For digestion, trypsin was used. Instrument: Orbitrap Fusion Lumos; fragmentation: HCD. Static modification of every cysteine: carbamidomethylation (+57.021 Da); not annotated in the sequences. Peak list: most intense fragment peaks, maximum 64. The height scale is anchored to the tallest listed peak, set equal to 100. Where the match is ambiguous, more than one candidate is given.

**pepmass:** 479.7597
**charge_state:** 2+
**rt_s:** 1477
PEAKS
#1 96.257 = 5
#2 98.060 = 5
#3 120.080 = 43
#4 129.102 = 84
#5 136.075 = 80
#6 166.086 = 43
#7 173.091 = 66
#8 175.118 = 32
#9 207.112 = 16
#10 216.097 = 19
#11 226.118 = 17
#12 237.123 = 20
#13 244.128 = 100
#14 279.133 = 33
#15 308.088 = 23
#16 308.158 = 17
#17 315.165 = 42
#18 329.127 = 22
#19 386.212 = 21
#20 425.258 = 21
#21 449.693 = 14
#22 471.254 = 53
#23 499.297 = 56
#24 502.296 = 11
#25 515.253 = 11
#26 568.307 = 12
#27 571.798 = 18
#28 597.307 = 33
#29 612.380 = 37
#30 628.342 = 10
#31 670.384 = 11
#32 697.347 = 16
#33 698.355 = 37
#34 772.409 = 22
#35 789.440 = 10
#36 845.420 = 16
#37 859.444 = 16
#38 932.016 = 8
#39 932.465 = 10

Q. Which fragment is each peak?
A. y1 (175.118), y3 (386.212), y4 (499.297), y5 (612.380), y6 (772.409), y7 (859.444), b3-H2O (329.127)

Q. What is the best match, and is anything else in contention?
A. VSCLLNPR
Match confidence: 99%

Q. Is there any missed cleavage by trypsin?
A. None were missed.

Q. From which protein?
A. 2,4-dienoyl-coA reductase (MSMEG_5124, A0R2I2), residues 352 to 359.